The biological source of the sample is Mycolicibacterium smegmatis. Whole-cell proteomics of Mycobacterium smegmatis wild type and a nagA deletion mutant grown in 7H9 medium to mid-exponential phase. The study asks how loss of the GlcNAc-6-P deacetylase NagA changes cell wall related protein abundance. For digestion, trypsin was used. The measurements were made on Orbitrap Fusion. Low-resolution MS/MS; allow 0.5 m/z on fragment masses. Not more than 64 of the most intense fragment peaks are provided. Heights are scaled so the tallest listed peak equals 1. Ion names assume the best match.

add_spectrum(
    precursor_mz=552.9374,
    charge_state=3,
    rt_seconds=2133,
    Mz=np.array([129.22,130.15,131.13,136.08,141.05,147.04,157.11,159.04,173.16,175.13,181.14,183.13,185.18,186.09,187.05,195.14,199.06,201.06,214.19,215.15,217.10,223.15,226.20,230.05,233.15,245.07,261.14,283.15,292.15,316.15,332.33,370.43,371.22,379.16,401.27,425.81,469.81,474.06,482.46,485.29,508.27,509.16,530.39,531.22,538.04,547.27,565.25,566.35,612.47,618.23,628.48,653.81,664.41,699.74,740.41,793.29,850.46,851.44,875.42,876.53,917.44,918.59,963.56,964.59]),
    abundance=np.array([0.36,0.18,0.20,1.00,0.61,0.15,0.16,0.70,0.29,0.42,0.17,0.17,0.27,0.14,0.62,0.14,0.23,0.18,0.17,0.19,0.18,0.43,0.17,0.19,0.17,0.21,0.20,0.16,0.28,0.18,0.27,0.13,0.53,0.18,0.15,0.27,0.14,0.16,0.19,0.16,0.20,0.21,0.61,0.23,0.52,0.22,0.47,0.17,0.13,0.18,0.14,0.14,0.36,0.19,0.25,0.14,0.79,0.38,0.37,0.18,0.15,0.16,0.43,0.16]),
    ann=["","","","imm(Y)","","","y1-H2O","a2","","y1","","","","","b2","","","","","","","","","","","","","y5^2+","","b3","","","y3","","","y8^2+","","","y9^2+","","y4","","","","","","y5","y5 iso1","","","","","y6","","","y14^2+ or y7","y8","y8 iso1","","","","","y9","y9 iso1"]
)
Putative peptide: ADESYQIGEVGHPVR
Reliability: near certain, 99%
Competing matches: nothing close
Molecular formula: C71H109N21O25
Calculated monoisotopic mass: 1655.7903 Da
Precursor mass error: +0.0 ppm
Explained intensity: 42%
Cleavages seen: 9 of 14
Protein match: Pyruvate carboxylase (pca, I7G857)
Residues: 45-59
Species: Mycolicibacterium smegmatis
Observed mass: 1655.790 Da